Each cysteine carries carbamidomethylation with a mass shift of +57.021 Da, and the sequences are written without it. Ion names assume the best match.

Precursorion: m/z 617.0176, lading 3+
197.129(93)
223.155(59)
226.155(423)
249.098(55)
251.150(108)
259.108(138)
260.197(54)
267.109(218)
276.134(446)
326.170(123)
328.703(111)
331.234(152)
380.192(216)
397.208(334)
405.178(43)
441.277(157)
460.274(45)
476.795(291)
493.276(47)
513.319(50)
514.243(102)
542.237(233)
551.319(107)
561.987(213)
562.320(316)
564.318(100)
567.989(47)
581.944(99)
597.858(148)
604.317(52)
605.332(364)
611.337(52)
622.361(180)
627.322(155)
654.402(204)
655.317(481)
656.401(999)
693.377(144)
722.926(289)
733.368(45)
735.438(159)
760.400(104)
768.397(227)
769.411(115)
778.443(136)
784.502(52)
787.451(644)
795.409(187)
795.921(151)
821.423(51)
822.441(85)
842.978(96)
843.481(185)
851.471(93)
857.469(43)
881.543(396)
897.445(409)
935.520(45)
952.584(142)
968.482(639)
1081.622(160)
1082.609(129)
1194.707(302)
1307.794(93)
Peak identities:
y2 260.197
y3 331.234
y4 460.274
y6 656.401
y6++ 328.703
y7 784.502
y8 881.543
y8++ 441.277
y9 952.584
y9++ 476.795
y10 1081.622
y11 1194.707
y11++ 597.858
y12 1307.794
y12++ 654.402
y13++ 722.926
y14++ 787.451
y15++ 851.471
y15+++ 567.989
b2 276.134
b3 405.178
b4 542.237
b5 655.317
b6 768.397
b7 897.445
b8 968.482
b14++ 795.409
y14-H2O++ 778.443
y15-NH3++ 842.978
b2-NH3 259.108
a4 514.243
a5 627.322
precursor-NH3+++ 611.337
int(PV) 197.129
int(HI-CO) 223.155
int(PK) 226.155
int(EH-H2O) 249.098
int(HI) 251.150
int(EH) 267.109
int(PVE) 326.170
int(EHI) 380.192
int(PVEA) 397.208
int(EHII) 493.276
int(PKPVE) 551.319
y15-NH3++ isotope 843.481
Best hit: FQEHIIQ[Deamidated]APKPVEAIK, secure
PTMs: deamidation on Q7; Precursor mass error: +8.9 ppm; Matched intensity: 80%; From protein: Cysteine and histidine-rich domain-containing protein 1 (CHORDC1, Q9UHD1); Species: Homo sapiens; Precursor neutral mass: 1848.031 Da; Order not shown by the fragments: P11-V12, I15-K16

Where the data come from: organism=Homo sapiens. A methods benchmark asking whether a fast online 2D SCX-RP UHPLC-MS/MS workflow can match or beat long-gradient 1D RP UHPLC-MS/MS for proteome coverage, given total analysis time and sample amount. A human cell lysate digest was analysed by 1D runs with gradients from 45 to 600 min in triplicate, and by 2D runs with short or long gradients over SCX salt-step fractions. The sample: run type: fraction series; material: cell lysate tryptic digest; method: 2D SCX-RP UHPLC-MS/MS, long gradients; fraction: SCX 500 mM salt step. Cleaved with trypsin. The fragments were produced by HCD.